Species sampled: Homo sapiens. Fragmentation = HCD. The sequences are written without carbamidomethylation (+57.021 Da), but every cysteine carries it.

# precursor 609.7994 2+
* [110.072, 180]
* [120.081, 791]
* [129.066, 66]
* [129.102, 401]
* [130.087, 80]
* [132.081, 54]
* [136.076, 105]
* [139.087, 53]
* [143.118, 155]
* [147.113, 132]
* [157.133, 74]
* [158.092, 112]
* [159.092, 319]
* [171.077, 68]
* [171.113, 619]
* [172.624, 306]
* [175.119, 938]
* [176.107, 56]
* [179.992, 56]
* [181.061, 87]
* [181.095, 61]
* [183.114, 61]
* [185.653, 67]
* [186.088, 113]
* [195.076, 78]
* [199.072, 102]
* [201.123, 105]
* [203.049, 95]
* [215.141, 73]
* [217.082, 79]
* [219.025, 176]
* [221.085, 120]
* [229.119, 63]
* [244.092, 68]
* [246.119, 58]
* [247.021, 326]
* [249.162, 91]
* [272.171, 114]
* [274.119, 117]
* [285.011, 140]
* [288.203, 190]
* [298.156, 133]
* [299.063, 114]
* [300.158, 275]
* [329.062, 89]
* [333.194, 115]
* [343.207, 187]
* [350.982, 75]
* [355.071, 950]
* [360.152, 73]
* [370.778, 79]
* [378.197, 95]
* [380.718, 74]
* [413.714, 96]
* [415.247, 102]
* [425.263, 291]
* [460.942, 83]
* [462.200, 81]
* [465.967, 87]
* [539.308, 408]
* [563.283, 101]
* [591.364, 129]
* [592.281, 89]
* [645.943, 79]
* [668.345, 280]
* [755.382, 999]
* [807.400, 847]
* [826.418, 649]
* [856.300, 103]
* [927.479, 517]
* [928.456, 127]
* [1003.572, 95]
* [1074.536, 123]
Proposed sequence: GSFTASENHLR
Probability: 99%
Calculated monoisotopic mass: 1217.5789 Da
Error: +4.4 ppm
Explained intensity: 40%
Source protein: Tumor necrosis factor receptor superfamily member 1A (TNFRSF1A, P19438)
Location: 87-97
Observed mass: 1217.584 Da
Order not fixed by the main ion series: G1-S2
Fragment annotation:
- 755.38: y6
- 175.12: y1
- 120.08: Imm-F
- 826.42: y7
- 927.48: y8
- 539.31: y4
- 425.26: y3
- 668.35: y5
- 288.20: y2
- 110.07: Imm-H
- 1074.54: y9
- 274.12: b3-H2O
- 158.09: y1-NH3
- 413.71: y7(2+)
- 378.20: y6(2+)